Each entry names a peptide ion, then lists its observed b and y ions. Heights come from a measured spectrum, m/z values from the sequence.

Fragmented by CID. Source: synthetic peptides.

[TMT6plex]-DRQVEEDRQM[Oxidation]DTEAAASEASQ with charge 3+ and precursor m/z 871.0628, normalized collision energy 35
305.146	24	y3
345.197	95	b1
429.238	71	b5++
493.759	166	b6++
521.220	71	y5
551.272	547	b7++
592.257	48	y6
629.357	95	b3
663.294	48	y7
728.425	48	b4
734.332	95	y8
766.870	95	b10++
813.339	95	y15++
824.383	833	b11++
857.468	24	b5
863.374	24	y9
939.428	214	b13++
942.382	71	y17++
964.422	166	y10
974.947	119	b14++
986.510	48	b6
1010.466	452	b15++
1045.984	690	b16++
1089.500	214	b17++
1101.537	143	b7
1133.996	143	y20++
1154.021	714	b18++
1189.540	999	b19++
1233.056	380	b20++
1510.644	95	y14

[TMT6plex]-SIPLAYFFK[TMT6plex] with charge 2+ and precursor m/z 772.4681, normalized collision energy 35
317.202	190	b1
376.276	120	y1
430.286	270	b2
523.344	110	y2
527.339	10	b3
557.829	10	y7++
614.371	10	y8++
640.423	90	b4
670.413	160	y3
711.460	130	b5
833.476	180	y4
874.524	90	b6
904.513	130	y5
1017.597	40	y6
1021.592	70	b7
1114.650	999	y7
1168.660	60	b8
1227.734	60	y8

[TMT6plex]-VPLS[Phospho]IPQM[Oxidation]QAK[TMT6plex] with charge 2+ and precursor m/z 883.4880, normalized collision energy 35
329.239	649	b1
376.276	569	y1
426.291	40	b2
447.313	80	y2
474.263	100	y6++
539.375	190	b3
575.371	40	y3
614.304	30	y8++
670.846	839	y9++
719.372	300	y10++
722.407	330	y4
819.458	569	b5
850.465	749	y5
916.511	20	b6
947.518	999	y6
1044.569	60	b7
1060.602	260	y7
1191.605	40	b8
1227.601	70	y8
1319.663	10	b9
1340.685	370	y9
1390.700	120	b10
1437.737	400	y10

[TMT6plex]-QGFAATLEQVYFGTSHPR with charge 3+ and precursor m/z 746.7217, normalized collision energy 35
272.172	324	y2
327.670	28	y6++
358.229	70	b1
401.204	84	y7++
409.231	183	y3
415.250	56	b2
482.735	225	y8++
496.263	225	y4
532.270	155	y9++
562.319	211	b3
596.299	70	y10++
597.310	295	y5
633.356	408	b4
654.332	942	y6
660.820	113	y11++
704.393	759	b5
717.362	42	y12++
767.886	42	y13++
801.400	887	y7
803.405	422	y14++
805.441	520	b6
838.923	56	y15++
912.457	42	y16++
918.525	394	b7
940.968	70	y17++
964.464	999	y8
983.997	225	b16++
1032.523	253	b17++
1047.567	267	b8
1063.532	267	y9
1175.626	211	b9
1191.591	183	y10
1274.694	197	b10
1320.633	84	y11
1437.758	56	b11
1584.826	14	b12

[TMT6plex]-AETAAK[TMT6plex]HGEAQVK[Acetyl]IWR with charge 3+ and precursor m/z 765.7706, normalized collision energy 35
301.207	40	b1
361.198	30	y2
372.232	50	y5++
430.250	70	b2
436.261	10	y6++
471.780	40	y7++
474.282	20	y3
515.818	140	b6++
531.298	60	b3
536.301	20	y8++
564.812	10	y9++
584.348	140	b7++
602.335	80	b4
612.859	110	b8++
633.341	50	y10++
644.388	90	y4
673.372	80	b5
677.380	170	b9++
712.899	200	b10++
743.456	999	y5
776.928	100	b11++
811.970	140	y11++
826.462	110	b12++
847.489	40	y12++
871.515	70	y6
883.007	70	y13++
911.515	250	b13++
933.531	160	y14++
942.552	170	y7
968.057	160	b14++
998.052	50	y15++
1030.630	50	b6
1061.096	210	b15++
1071.595	170	y8
1128.616	170	y9
1265.675	90	y10
1353.753	10	b9

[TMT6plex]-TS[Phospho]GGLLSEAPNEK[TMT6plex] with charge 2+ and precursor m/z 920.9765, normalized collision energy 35
331.218	60	b1
376.276	290	y1
458.750	10	y6++
498.216	80	b2
505.318	70	y2
555.238	20	b3
612.259	70	b4
619.361	40	y3
672.372	10	y11++
716.414	999	y4
725.343	270	b5
787.451	869	y5
838.427	440	b6
1003.526	649	y7
1054.502	180	b8
1116.610	360	y8
1125.539	390	b9
1229.694	90	y9
1286.715	80	y10
1336.635	30	b11
1343.737	569	y11
1465.677	110	b12
1510.735	20	y12

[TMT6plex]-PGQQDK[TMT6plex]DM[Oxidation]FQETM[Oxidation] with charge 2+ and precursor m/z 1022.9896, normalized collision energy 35
512.303	60	b3
524.202	40	y4
614.340	639	b7++
640.362	60	b4
671.271	20	y5
687.858	80	b8++
703.312	40	y9++
755.389	879	b5
761.392	140	b9++
818.306	80	y6
825.422	440	b10++
859.882	60	y12++
889.943	999	b11++
933.333	40	y7
940.467	799	b12++
1112.646	100	b6
1227.673	719	b7
1290.591	260	y8
1374.709	40	b8
1405.618	40	y9
1521.777	40	b9
1778.878	20	b11

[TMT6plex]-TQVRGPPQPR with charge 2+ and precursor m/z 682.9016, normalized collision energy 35
272.172	62	y2
326.182	541	y6++
331.218	83	b1
400.230	42	y3
434.764	83	b6++
453.767	21	y8++
459.276	62	b2
497.283	42	y4
547.319	250	b8++
558.345	83	b3
594.336	270	y5
595.846	312	b9++
651.357	999	y6
714.446	229	b4
771.467	104	b5
807.458	42	y7
868.520	42	b6
1093.632	187	b8
1190.684	125	b9

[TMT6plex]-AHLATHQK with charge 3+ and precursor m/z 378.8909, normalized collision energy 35
147.113	50	y1
206.619	20	y3++
219.637	210	b2++
257.143	120	y4++
275.171	110	y2
276.179	450	b3++
292.661	60	y5++
301.207	360	b1
311.697	360	b4++
349.203	599	y6++
362.221	120	b5++
412.230	80	y3
417.733	40	y7++
430.751	340	b6++
438.266	999	b2
494.780	519	b7++
513.278	390	y4
551.350	50	b3
584.315	460	y5
622.387	60	b4
697.399	50	y6
723.435	60	b5
860.494	10	b6

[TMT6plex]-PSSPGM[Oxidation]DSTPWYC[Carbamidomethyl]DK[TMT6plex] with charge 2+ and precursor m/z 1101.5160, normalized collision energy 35
376.276	444	y1
501.287	333	b3
651.333	111	y3
814.397	222	y4
917.424	555	b7
1285.608	999	y8
1701.745	222	y12
1826.756	222	b14

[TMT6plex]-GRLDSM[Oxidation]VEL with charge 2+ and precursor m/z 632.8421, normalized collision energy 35
336.206	555	b4++
502.773	222	b7++
567.295	999	b8++
594.280	111	y5
671.404	444	b4

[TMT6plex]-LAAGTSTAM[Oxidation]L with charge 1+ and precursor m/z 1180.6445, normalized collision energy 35
343.254	170	b1
414.291	370	b2
451.222	10	y4
485.328	440	b3
538.254	10	y5
542.350	390	b4
643.398	529	b5
696.323	40	y7
730.430	440	b6
767.360	70	y8
831.477	529	b7
838.398	110	y9
902.514	999	b8
1049.550	290	b9

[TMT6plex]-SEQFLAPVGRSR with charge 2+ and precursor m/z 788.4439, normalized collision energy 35
262.151	59	y2
418.252	118	y3
446.245	529	b2
475.274	59	y4
565.825	470	y10++
574.303	235	b3
630.346	176	y11++
657.872	411	b10++
671.395	529	y6
701.388	705	b11++
721.372	411	b4
742.432	294	y7
834.456	588	b5
855.516	176	y8
905.493	999	b6
1002.584	176	y9
1101.614	176	b8
1130.643	353	y10
1158.636	59	b9
1314.737	118	b10
1401.769	235	b11

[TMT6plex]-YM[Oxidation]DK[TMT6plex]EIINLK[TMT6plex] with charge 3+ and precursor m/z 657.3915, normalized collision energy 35
571.302	999	b5++
603.403	999	y3
627.844	999	b6++
684.386	999	b7++
716.487	999	y4
741.407	500	b8++